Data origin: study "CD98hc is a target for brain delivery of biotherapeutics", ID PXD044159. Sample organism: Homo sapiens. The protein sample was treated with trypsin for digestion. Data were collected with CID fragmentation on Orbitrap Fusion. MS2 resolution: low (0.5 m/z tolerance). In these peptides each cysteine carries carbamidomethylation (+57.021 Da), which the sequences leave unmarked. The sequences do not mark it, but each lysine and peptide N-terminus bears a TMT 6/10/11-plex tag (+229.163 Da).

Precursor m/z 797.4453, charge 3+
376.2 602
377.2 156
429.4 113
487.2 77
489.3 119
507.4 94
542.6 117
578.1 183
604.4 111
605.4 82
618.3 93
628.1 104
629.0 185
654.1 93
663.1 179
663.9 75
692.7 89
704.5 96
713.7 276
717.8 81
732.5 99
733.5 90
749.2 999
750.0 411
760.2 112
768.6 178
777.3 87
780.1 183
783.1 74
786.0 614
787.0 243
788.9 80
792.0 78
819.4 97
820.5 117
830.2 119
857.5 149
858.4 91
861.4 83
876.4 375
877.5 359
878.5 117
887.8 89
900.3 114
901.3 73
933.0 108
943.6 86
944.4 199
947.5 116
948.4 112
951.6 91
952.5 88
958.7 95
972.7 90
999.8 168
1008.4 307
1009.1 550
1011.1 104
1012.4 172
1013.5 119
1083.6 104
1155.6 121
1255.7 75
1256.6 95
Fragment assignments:
376.2,y1+ +K
489.3,y2+ +I
604.4,y3+ +D
819.4,y5+ +SQ
876.4,y6+ +G
947.5,y7+ +A
1012.4,b7+
1083.6,b8+ +A
1255.7,b10+ +AT
951.6,b17++
1008.4,b18++ +I
749.2,b13-H2O++
777.3,b14-H2O++
377.2,y1+ M+1
1013.5,b7+ M+1
First choice: DELQALLAATSTAGSQDIK
Confidence: almost certain
Modified residues: only the fixed ones
Formula: C97[13C]8H178N24[15N]2O36
Share of listed intensity explained: 33%
Bonds covered: 9 of 18
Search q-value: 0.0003
Protein's organism: Homo sapiens
Order not fixed by the main ion series: D1-L7, A9-T10, S11-T12, S15-Q16